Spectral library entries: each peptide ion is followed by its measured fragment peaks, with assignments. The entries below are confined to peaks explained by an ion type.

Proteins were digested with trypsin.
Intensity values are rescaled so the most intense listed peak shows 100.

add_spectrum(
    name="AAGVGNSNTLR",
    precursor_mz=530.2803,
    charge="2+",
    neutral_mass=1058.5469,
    ms2=[(115.086, 13, "a2"), (143.083, 12, "b2"), (175.119, 6, "y1"), (200.103, 20, "b3"), (228.134, 1, "internal-AGV"), (271.177, 15, "y2-NH3"), (288.201, 1, "y2"), (299.171, 2, "b4"), (389.250, 2, "y3"), (503.294, 5, "y4"), (590.325, 10, "y5"), (704.370, 13, "y6"), (744.363, 9, "y7-NH3"), (761.390, 100, "y7"), (860.454, 6, "y8"), (899.465, 2, "y9-H2O"), (917.480, 29, "y9"), (970.511, 2, "y10-H2O")]
)
Chance of being right: 99%

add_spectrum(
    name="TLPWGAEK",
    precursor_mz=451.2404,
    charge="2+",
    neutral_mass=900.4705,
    ms2=[(147.114, 39, "y1"), (159.091, 11, "immonium W"), (187.144, 100, "a2"), (197.128, 32, "b2-H2O"), (215.139, 26, "b2"), (347.193, 5, "y3"), (404.214, 26, "y4"), (412.197, 8, "internal-PWGA"), (590.292, 27, "y5"), (687.346, 44, "y6")]
)
Chance of being right: 98%